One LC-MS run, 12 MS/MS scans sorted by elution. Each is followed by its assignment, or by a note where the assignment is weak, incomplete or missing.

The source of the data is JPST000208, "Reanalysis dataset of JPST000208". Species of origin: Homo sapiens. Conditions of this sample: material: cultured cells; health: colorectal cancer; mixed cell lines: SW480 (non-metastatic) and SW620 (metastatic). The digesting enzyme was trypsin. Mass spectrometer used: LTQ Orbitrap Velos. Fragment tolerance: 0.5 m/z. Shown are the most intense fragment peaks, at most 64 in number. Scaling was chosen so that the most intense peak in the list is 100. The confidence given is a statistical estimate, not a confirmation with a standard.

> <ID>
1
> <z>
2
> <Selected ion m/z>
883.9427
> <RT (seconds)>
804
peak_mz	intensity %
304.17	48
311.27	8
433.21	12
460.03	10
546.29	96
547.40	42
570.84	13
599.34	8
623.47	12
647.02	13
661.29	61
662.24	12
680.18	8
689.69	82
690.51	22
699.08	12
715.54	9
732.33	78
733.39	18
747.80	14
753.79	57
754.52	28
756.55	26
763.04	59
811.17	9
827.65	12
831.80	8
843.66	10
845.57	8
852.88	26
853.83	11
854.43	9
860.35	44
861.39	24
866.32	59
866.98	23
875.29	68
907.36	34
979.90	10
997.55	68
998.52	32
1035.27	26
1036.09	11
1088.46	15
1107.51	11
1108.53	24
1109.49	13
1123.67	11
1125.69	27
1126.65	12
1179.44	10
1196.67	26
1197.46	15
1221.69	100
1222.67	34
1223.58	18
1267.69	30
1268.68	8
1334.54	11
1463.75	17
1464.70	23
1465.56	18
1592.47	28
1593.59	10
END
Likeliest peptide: LEEQAAQHKADIEER
Conf.: 0.99
Monoisotopic mass: 1765.8595 Da; Source protein: Plectin (PLEC, Q15149); Species: Homo sapiens
What each peak is: 1221.69 [b11], 546.29 [y4], 732.33 [y6], 997.55 [y8], 875.29 [p-H2O 2+], 661.29 [y5], 763.04 [y13 2+], 304.17 [y2], 860.35 [y7], 547.40 [y4 isotope], 1222.67 [b11 isotope], 907.36 [b8], 998.52 [y8 isotope], 1267.69 [y11], 1125.69 [y9], 1196.67 [y10], 1108.53 [y9-NH3], 861.39 [y7 isotope], 733.39 [y6 isotope], 1463.75 [b13], 1088.46 [b10-H2O], 1109.49 [y9-NH3 isotope], 827.65 [y14 2+], 433.21 [y3], 662.24 [y5 isotope], 1126.65 [y9 isotope], 1107.51 [y9-H2O], 1334.54 [b12], 1268.68 [y11 isotope]

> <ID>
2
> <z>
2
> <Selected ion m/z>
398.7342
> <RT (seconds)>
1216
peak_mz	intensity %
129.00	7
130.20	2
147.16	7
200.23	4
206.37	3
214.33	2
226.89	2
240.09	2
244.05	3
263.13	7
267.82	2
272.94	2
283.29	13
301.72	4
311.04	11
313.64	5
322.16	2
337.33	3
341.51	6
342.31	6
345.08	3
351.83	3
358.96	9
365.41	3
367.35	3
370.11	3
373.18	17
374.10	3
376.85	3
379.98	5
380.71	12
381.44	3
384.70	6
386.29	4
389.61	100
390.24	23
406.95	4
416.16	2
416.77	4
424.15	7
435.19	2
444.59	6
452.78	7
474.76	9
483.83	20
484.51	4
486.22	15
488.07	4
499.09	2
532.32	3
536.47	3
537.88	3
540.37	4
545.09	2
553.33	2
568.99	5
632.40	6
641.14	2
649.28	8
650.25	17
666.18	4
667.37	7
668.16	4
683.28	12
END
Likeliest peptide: no reliable match

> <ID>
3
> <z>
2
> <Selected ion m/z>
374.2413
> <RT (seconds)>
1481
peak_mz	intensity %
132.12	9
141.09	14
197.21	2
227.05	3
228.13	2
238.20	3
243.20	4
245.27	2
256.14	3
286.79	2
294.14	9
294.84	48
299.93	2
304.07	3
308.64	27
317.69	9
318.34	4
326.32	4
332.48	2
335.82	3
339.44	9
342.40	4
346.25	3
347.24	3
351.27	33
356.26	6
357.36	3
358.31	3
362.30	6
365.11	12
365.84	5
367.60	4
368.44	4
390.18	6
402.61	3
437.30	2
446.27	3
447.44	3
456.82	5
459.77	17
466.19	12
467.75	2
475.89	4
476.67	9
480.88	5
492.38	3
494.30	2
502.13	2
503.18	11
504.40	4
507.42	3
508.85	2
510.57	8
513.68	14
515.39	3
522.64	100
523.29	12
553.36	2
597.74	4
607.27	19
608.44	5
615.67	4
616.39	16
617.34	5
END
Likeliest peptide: unassigned

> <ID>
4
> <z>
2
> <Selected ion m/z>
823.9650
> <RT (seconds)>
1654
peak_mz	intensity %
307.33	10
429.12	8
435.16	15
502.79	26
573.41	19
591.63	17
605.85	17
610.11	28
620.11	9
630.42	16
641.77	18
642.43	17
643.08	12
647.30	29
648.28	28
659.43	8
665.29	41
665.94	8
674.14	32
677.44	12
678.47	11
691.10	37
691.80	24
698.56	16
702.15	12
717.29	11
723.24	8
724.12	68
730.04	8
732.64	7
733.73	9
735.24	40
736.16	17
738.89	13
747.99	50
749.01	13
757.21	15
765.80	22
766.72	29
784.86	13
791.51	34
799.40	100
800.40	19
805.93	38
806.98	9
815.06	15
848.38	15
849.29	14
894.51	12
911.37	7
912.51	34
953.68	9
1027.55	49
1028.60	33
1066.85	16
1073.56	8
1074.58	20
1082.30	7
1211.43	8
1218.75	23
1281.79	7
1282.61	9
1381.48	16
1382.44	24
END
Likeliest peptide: no reliable match

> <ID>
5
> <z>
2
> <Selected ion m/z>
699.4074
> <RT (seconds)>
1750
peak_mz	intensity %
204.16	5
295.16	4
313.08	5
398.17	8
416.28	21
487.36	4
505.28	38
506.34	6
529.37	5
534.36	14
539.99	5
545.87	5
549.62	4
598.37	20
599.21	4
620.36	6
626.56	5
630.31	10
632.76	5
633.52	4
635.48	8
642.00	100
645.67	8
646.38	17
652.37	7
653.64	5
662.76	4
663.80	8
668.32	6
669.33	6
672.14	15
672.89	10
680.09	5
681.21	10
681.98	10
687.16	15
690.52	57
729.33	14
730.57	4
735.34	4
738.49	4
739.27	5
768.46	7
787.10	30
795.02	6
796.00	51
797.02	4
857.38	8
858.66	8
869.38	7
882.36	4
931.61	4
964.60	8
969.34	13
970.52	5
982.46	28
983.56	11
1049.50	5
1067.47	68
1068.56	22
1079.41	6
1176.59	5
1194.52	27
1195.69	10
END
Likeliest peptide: DSKPIKVTLPDGK
Conf.: 0.99
Monoisotopic mass: 1396.7926 Da; Source protein: Threonine--tRNA ligase 1, cytoplasmic (TARS1, P26639); Species: Homo sapiens
What each peak is: 642.00 [y12 2+], 1067.47 [y10], 690.52 [p-H2O 2+], 982.46 [b9], 1194.52 [b11], 1068.56 [y10 isotope], 416.28 [y4], 598.37 [y11 2+], 729.33 [y7], 534.36 [y10 2+], 983.56 [b9 isotope], 630.31 [y6], 857.38 [y8], 398.17 [y4-H2O], 964.60 [b9-H2O], 652.37 [b6-NH3], 768.46 [b7], 869.38 [b8], 1079.41 [b10], 529.37 [y5], 1049.50 [y10-H2O], 1176.59 [b11-H2O], 313.08 [b3-H2O], 204.16 [y2]

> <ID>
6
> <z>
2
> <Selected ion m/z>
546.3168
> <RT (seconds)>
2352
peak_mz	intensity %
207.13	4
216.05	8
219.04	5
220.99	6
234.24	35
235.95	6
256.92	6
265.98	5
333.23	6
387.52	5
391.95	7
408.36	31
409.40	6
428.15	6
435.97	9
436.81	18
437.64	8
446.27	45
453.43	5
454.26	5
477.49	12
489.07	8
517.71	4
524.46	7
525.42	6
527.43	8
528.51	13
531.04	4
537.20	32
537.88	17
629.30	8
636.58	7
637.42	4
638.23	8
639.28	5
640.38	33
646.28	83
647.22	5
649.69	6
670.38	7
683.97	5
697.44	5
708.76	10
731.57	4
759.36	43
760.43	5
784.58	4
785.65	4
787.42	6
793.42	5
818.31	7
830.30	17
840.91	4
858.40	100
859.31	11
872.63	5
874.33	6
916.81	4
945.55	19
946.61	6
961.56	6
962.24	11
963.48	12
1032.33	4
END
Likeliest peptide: RFNIDLVSK
Conf.: 0.75
What each peak is: 858.40 [b7], 646.28 [b5], 446.27 [y4], 759.36 [b6], 234.24 [y2], 537.20 [p-H2O 2+], 945.55 [b8], 859.31 [b7 isotope], 629.30 [b5-NH3], 216.05 [y2-H2O], 946.61 [b8 isotope], 333.23 [y3], 760.43 [b6 isotope], 647.22 [b5 isotope]

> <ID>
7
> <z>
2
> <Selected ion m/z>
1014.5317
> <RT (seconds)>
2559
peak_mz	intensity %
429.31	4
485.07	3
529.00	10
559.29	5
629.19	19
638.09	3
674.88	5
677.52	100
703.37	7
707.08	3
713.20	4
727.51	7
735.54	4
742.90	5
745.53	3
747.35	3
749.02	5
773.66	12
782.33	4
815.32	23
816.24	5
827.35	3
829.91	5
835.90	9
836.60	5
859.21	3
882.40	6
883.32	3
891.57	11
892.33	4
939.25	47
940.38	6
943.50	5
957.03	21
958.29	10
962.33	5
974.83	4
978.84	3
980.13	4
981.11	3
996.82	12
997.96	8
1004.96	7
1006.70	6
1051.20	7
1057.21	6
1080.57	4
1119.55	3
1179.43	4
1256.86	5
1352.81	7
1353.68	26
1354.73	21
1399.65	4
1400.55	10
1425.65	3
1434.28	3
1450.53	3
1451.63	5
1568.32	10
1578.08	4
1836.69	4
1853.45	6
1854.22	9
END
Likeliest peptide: DIEAMDPSILKGEPATGKR
Conf.: 0.99
Monoisotopic mass: 2027.0357 Da; Source protein: Vesicle-fusing ATPase (NSF, P46459); Species: Homo sapiens
What each peak is: 677.52 [y13 2+], 1353.68 [y13], 815.32 [y8], 1354.73 [y13 isotope], 957.03 [y18 2+], 629.19 [y6], 891.57 [y17-H2O 2+], 529.00 [y10 2+], 835.90 [y16 2+], 816.24 [y8 isotope], 943.50 [y9], 1451.63 [y14-NH3], 1399.65 [b13], 1836.69 [b18-NH3], 859.21 [b8]

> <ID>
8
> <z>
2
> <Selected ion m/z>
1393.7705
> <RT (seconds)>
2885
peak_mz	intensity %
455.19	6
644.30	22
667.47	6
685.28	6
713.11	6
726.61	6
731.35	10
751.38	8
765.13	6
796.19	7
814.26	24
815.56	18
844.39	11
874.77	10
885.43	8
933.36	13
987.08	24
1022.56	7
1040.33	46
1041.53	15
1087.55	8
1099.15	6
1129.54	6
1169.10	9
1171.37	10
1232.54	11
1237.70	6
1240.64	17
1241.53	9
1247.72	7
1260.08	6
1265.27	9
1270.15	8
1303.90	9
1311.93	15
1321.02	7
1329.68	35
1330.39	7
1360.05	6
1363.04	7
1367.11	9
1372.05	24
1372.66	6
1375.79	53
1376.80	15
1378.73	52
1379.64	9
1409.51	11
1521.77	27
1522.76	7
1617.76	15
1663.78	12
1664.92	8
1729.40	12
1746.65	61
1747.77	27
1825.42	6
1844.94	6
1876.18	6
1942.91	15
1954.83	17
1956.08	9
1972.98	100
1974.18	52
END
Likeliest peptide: TLVNKEEPPKELPAAEPVLSPLEGTK
Conf.: 0.99
Monoisotopic mass: 2785.5113 Da; Source protein: Polymerase delta-interacting protein 3 (POLDIP3, Q9BY77); Species: Homo sapiens
What each peak is: 1972.98 [y19], 1746.65 [b16], 1378.73 [b12], 1974.18 [y19 isotope], 1040.33 [y10], 1747.77 [b16 isotope], 1521.77 [y15], 814.26 [b7], 987.08 [y19 2+], 644.30 [y6], 1240.64 [y12], 1041.53 [y10 isotope], 1942.91 [b18], 1617.76 [b15], 844.39 [y8], 731.35 [y7], 1379.64 [b12 isotope], 1241.53 [y12 isotope], 1270.15 [b24 2+], 1022.56 [y10-H2O], 796.19 [b7-H2O], 1522.76 [y15 isotope], 1247.72 [b11-H2O], 667.47 [b6-H2O], 1876.18 [y18], 685.28 [b6]

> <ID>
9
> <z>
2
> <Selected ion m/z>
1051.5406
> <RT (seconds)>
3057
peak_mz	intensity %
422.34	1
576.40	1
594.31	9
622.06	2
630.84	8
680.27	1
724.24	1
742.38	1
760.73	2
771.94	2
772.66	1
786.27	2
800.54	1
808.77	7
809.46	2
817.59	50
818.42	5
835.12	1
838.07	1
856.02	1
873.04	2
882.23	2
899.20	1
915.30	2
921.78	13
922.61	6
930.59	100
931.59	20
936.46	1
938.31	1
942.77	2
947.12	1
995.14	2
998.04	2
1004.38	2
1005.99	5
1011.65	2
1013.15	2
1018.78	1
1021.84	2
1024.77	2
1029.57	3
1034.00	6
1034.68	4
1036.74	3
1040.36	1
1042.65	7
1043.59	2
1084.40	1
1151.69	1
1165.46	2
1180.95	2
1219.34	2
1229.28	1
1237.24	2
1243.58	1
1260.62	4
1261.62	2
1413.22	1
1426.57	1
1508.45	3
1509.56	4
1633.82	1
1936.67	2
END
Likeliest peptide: IPDISSFLLGHIEGSDM(+15.99)VR
Conf.: 0.90
Monoisotopic mass: 2101.0514 Da; Source protein: Protein O-mannose kinase (POMK, Q9H5K3); Species: Homo sapiens
What each peak is: 995.14 [y18 2+], 809.46 [y7]

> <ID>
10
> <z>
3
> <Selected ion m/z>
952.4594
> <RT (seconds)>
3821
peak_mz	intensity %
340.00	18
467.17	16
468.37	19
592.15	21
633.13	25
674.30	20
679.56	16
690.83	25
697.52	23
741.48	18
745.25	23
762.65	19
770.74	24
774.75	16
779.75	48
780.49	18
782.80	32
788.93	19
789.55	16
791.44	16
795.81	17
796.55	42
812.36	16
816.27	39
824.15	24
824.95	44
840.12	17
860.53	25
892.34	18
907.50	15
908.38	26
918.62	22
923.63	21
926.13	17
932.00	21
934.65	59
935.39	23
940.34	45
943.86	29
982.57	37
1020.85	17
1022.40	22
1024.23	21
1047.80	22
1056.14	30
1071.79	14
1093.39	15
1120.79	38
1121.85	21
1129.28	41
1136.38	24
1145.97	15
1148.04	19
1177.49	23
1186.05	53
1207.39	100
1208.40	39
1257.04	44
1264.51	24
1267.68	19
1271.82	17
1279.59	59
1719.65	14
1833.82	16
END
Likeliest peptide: not identified

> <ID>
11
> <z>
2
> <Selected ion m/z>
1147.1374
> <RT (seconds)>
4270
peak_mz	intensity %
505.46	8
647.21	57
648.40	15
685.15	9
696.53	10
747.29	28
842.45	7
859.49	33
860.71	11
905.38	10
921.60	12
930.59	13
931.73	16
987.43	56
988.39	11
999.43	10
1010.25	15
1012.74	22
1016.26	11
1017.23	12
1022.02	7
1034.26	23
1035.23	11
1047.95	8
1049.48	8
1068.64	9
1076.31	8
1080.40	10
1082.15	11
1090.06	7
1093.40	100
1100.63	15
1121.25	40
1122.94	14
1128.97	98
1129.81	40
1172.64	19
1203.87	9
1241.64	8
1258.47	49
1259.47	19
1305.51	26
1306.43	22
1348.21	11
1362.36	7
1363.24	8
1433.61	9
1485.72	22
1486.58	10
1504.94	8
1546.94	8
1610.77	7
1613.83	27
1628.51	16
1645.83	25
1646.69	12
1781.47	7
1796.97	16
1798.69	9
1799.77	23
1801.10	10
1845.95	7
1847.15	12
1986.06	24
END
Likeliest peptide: no confident match

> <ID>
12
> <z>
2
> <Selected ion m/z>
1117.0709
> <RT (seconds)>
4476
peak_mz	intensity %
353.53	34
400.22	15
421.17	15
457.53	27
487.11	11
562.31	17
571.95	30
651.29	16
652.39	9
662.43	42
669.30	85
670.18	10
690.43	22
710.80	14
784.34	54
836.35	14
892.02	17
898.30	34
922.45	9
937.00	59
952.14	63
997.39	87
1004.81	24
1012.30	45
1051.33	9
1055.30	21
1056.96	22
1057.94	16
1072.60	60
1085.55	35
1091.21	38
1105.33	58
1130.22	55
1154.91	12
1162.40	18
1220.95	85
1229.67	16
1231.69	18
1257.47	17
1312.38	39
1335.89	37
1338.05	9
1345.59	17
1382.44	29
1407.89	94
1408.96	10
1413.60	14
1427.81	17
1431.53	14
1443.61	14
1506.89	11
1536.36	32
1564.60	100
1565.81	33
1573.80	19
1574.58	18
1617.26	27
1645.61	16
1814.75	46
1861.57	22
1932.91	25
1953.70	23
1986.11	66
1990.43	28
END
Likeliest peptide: SEDISKFDWLDLDPLSKPK
Conf.: 0.75
What each peak is: 1564.60 [b13], 669.30 [y6], 784.34 [y7], 1012.30 [y9], 1573.80 [y13], 651.29 [y6-H2O], 1431.53 [b12-H2O], 670.18 [y6 isotope], 922.45 [b8 or b16-H2O 2+], 652.39 [y6-H2O isotope]